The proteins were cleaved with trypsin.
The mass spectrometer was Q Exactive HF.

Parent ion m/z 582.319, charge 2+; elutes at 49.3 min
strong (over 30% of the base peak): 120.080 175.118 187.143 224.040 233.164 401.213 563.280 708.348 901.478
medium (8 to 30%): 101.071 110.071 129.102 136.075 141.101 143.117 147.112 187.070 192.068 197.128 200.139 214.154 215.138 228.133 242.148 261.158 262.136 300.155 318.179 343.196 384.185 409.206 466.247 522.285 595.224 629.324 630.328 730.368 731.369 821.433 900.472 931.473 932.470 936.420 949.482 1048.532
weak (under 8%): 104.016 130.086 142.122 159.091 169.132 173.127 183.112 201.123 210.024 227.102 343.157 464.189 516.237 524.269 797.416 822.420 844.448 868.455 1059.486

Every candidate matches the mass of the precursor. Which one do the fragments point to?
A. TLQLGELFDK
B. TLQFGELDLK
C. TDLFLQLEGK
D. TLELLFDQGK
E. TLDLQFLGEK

Answer: A

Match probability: 99%
Labelled peaks: y1 at 147.112, y2 at 262.136, y3 at 409.206, y4 at 522.285, y6 at 708.348, y7 at 821.433, y8 at 949.482, b2 at 215.138, b3 at 343.196, y1-H2O at 129.102, y1-NH3 at 130.086, y8-H2O at 931.473, y8-NH3 at 932.470, y8-H2O^2+ at 466.247, b2-H2O at 197.128, a2 at 187.143, int LGE at 300.155, Q immonium at 101.071, F immonium at 120.080
Likely co-fragmented peptide: LFGLTIDPER (2+), giving y1 at 175.118, b2 at 261.158, b3 at 318.179, y3 at 401.213, y4 at 516.237, y5 at 629.324, y6 at 730.368, y8 at 900.472